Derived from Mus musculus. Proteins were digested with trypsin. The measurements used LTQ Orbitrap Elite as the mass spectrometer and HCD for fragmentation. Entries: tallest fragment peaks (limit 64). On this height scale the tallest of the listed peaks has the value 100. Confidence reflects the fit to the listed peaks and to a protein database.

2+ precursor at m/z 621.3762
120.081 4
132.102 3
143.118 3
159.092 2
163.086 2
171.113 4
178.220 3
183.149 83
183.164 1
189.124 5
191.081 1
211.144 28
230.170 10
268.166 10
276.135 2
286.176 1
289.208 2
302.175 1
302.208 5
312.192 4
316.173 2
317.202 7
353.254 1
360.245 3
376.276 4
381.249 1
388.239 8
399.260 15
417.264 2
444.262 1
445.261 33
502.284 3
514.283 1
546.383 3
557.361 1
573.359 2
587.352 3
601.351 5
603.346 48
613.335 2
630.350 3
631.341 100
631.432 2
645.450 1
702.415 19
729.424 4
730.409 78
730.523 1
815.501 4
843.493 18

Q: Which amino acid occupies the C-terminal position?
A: Leucine or isoleucine, written L/I.

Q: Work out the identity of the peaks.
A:
- 132.102: y1 +L
- 189.124: y2 +G
- 302.208: y3 +I
- 399.260: y4 +P
- 317.202: b1 +[+229.1629]-S
- 388.239: b2 +A
- 445.261: b3 +G
- 631.341: b4 +W
- 730.409: b5 +V
- 843.493: b6 +I
- 171.113: y2-18
- 381.249: y4-18
- 613.335: b4-18
- 289.208: a1
- 360.245: a2
- 417.264: a3
- 603.346: a4
- 702.415: a5
- 815.501: a6
- 183.149: internal IP-28
- 211.144: internal IP
- 268.166: internal PIG
- 159.092: imm W
- 230.170: cleaved tag

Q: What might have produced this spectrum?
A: [+229.1629]-SAGWVIPIGL [very strong, 99%]